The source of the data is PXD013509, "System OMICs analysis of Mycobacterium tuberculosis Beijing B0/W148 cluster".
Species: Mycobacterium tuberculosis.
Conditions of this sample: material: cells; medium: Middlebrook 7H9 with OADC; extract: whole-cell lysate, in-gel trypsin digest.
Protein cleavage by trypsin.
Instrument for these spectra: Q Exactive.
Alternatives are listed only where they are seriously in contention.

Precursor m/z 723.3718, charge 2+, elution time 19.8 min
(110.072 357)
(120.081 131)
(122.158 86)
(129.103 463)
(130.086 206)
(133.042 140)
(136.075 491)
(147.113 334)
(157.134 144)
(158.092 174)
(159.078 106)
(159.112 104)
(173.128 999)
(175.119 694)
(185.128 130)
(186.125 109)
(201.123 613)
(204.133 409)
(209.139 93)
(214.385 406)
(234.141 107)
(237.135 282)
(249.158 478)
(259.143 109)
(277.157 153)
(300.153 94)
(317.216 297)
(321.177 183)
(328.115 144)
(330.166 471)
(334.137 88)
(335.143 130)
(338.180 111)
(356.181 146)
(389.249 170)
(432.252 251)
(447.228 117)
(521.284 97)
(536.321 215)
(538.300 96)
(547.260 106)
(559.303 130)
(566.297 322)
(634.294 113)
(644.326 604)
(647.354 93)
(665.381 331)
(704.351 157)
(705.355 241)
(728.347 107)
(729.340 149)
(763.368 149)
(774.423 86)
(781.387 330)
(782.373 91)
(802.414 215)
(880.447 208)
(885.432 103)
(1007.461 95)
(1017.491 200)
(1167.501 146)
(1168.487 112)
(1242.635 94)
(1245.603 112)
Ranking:
* TVEVHVHPDDLGK, 99%
Mods: none | Theoretical neutral mass: 1444.7310 Da | Cleavages seen: 10 of 12 | Protein: RNA-binding protein KhpA (khpA, P9WFM7) | Residues: 35-47 | Observed mass: 1444.729 Da | Residues whose order the peaks leave open: T1-V2, P8-D9
Assigned peaks: 173.13 (a2); 201.12 (b2); 644.33 (y6); 330.17 (b3); 129.10 (y1-H2O); 204.13 (y2); 110.07 (imm H); 147.11 (y1); 781.39 (y7); 566.30 (b5); 317.22 (y3); 237.14 (int(VH)); 432.25 (y4); 802.41 (b7); 880.45 (y8); 130.09 (y1-NH3); 1017.49 (y9); 763.37 (y7-H2O); 328.12 (int(PDD)); 1245.60 (y11); 186.13 (y2-H2O); 538.30 (a5); 1242.64 (b11); 209.14 (int(VH-CO)); 647.35 (b6-H2O); 774.42 (a7)